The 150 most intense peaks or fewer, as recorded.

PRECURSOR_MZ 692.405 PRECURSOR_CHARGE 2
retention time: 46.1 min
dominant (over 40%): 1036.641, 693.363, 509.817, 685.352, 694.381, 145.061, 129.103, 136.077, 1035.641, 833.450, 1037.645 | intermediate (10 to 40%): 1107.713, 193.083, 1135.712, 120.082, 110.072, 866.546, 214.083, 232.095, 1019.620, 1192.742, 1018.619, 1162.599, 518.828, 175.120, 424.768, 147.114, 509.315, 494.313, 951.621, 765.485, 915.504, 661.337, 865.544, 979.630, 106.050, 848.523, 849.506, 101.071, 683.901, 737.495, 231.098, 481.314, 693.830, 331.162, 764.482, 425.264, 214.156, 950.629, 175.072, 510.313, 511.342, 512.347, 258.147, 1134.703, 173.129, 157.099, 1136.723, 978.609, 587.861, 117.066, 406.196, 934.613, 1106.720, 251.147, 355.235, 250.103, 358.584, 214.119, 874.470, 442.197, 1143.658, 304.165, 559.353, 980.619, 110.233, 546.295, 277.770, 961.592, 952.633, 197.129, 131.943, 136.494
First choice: QLLRPGVTLGVGSS
Reliability: 99%
Alternative assignments: -
Modified residues: none
Chemical formula: C60H106N18O19
Theoretical neutral mass: 1382.7882 Da
Intensity explained: 29%
Bonds covered: 9 of 13
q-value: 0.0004
From protein: Non-selective voltage-gated ion channel 1 (POR1, P04840)
Observed mass: 1382.795 Da
Fragment assignments: 101.071 -> a1+ | 106.050 -> y1+ | 175.072 -> y2-H2O+ | 193.083 -> y2+ | 214.119 -> internal GVG | 214.156 -> a2+ | 232.095 -> y3-H2O+ | 250.103 -> y3+ | 258.147 -> internal GVT | 331.162 -> y4-H2O+ | 355.235 -> b3+ | 406.196 -> y5+ | 494.313 -> b4-NH3+ | 509.315 -> b10-H2O++ | 509.817 -> b10-NH3++ | 511.342 -> b4+ | 559.353 -> b11-NH3++ | 587.861 -> b12-NH3++ | 683.901 -> precursor-NH3++ | 764.482 -> b7+ | 865.544 -> b8+ | 961.592 -> b9-NH3+ | 978.609 -> b9+ | 1018.619 -> b10-NH3+ | 1019.620 -> b10-NH3+ iso1 | 1035.641 -> b10+ | 1134.703 -> b11+

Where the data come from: Species: Saccharomyces cerevisiae. Proteolytic enzyme: trypsin. The spectra were recorded with HCD fragmentation.